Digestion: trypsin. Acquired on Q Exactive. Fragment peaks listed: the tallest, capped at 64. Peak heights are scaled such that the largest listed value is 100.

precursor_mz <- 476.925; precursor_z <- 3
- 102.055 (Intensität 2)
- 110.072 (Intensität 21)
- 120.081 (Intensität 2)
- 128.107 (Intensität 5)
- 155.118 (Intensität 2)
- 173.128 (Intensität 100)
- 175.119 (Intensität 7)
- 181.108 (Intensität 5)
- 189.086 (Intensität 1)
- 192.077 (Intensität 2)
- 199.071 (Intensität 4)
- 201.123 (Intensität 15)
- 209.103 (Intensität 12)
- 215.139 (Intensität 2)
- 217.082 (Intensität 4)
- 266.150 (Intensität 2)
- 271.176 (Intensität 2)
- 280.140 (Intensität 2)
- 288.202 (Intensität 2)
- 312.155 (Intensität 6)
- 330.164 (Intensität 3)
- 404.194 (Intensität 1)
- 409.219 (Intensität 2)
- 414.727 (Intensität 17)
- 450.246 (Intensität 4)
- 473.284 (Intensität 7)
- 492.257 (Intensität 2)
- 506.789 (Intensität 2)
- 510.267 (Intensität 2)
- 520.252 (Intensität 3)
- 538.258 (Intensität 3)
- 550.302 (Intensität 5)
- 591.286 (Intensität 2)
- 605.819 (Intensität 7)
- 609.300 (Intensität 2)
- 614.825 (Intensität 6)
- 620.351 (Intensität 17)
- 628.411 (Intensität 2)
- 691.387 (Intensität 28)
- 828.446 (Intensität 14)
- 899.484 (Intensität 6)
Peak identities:
- a2, 173.128
- y6, 691.387
- H immonium, 110.072
- y5, 620.351
- y7^2+, 414.727
- b2, 201.123
- y7, 828.446
- internal-AH, 209.103
- y1, 175.119
- y4, 473.284
- y11-H2O^2+, 605.819
- y11^2+, 614.825
- y8, 899.484
- b3-H2O, 312.155
- y10^2+, 550.302
- internal-AH-CO, 181.108
- internal-ES-H2O, 199.071
- y8^2+, 450.246
- internal-ES, 217.082
- b3, 330.164
- E immonium, 102.055
- internal-AHA, 280.140
- F immonium, 120.081
- internal-SLAH, 409.219
- y2, 288.202
- y9^2+, 506.789
- y2-NH3, 271.176
- internal-ES-CO, 189.086
- internal-AFGQ, 404.194
Sequence: SLESLAHAFGQIR (99%)
Modified residues: none | Molecular formula: C63H101N19O19 | Measured neutral mass: 1427.753 Da